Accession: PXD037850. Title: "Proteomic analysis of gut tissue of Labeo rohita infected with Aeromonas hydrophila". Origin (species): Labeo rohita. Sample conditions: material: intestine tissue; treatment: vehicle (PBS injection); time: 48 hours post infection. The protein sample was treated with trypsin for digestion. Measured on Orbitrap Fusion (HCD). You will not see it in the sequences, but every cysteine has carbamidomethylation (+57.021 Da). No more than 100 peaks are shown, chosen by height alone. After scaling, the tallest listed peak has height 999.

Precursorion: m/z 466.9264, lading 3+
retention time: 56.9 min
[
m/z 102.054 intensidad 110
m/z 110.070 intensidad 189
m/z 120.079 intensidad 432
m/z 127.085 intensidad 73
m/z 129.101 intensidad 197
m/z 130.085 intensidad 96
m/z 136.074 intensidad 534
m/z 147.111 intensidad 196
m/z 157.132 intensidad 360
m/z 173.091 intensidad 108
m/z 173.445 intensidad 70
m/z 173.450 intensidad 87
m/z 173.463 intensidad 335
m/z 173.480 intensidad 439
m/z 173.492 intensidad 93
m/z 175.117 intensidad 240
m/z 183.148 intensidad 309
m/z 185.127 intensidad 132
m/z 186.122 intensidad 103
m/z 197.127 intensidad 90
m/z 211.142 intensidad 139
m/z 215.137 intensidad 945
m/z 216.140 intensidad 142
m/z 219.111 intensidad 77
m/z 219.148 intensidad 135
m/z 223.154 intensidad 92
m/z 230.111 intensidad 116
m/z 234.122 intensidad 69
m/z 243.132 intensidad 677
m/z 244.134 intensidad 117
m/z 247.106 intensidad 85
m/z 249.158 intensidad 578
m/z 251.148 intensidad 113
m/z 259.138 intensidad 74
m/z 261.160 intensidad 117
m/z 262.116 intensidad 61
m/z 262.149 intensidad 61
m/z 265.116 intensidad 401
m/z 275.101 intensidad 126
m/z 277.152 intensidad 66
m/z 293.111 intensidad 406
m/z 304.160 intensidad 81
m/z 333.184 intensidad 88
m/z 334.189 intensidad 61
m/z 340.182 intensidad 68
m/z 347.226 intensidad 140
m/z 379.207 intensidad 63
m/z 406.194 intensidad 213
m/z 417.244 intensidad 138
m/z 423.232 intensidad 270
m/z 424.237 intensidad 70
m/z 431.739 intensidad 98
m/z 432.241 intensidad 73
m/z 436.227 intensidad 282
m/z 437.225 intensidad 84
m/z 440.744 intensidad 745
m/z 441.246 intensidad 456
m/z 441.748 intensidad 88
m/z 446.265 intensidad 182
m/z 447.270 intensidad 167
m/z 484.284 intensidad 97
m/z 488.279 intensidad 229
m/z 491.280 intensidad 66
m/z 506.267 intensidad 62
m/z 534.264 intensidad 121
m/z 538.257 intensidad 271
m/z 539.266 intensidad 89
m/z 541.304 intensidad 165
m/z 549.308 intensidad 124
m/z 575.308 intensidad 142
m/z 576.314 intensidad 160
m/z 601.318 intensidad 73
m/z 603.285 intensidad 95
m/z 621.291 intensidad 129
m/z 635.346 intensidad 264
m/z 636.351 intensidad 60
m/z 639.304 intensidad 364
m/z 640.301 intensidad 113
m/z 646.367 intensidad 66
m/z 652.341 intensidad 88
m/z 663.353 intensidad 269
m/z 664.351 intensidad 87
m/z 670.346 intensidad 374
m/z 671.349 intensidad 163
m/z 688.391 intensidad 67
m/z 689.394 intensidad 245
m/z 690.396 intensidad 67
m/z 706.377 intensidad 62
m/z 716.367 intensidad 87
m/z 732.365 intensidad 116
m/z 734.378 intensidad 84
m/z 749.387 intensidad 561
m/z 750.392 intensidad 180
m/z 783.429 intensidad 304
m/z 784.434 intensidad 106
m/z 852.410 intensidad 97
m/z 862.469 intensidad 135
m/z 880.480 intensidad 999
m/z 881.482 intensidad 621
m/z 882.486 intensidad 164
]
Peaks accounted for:
147.11  y1
347.23  y3
484.28  y4
541.30  y5
670.35  y6
783.43  y7
880.48  y8
440.74  y8(2+)
243.13  b2
406.19  b3
129.10  y1-H2O
130.09  y1-NH3
262.15  y5-H2O(2+)
652.34  y6-H2O
862.47  y8-H2O
431.74  y8-H2O(2+)
488.28  y9-H2O(2+)
215.14  a2
340.18  internal PLE
534.26  internal PLEGH
621.29  internal PLEGHS
102.05  imm(E)
110.07  imm(H)
136.07  imm(Y)
216.14  a2+i
244.13  b2+i
432.24  y8-H2O(2+)+i
441.25  y8(2+)+i
441.75  y8(2+)+2i
671.35  y6+i
784.43  y7+i
881.48  y8+i
882.49  y8+2i
Proposed peptide: IEYIPLEGHSLK
How sure: near certain
Other candidates: none in contention
Mods: none; Calculated mass: 1397.7555 Da; Precursor mass error: +1.4 ppm; Precursor neutral mass: 1397.757 Da; Residues the ladder does not order: I1-E2, S10-L11